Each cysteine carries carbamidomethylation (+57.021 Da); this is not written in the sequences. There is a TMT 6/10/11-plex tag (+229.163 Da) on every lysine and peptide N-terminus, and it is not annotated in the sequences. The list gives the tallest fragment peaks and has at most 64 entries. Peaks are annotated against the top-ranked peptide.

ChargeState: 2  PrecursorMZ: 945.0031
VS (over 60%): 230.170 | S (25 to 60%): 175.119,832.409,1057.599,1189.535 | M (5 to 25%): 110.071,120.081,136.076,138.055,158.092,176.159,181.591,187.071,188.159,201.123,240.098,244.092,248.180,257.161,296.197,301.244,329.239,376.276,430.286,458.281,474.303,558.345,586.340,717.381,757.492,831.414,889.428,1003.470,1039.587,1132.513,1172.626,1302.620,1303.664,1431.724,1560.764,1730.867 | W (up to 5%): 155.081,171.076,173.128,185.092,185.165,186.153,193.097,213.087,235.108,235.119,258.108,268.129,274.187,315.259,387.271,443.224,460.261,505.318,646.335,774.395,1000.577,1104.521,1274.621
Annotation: y1 +R at 175.12; y2 +V at 274.19; y3 +L at 387.27; y4 +S at 474.30; y7 +GLL at 757.49; y10 +GGE at 1000.58; y11 +G at 1057.60; y12 +D at 1172.63; y13 +M at 1303.66; y14 +Q at 1431.72; y15 +E at 1560.76; b1 +V at 329.24; b2 +E at 458.28; b3 +Q at 586.34; b4 +M at 717.38; b5 +D at 832.41; b6 +G at 889.43; b8 +GG at 1003.47; b9 +E at 1132.51; b10 +G at 1189.54; b11 +L at 1302.62; y1-NH3 at 158.09; y2-NH3 at 257.16; y11-H2O at 1039.59; a1 at 301.24; a2 at 430.29; a3 at 558.35; a9 at 1104.52; a11 at 1274.62; int LS-CO at 173.13; int GE at 187.07; int LS at 201.12; int EQ-H2O at 240.10; int GGE at 244.09; int EQ at 258.11; whole tag at 230.17
Top candidate: VEQMDGGGEGLLSLVR (99%)
Elemental formula: C77[13C]4H138N21[15N]O27S
Calculated monoisotopic mass: 1887.9927 Da
Precursor error: -0.6 ppm
Explained intensity: 75%
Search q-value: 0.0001
Residues whose order the peaks leave open: none

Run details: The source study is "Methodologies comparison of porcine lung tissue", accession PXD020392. Sample organism: Sus scrofa domesticus. Digestion enzyme: trypsin. How were the spectra acquired? On Orbitrap Fusion Lumos, using HCD.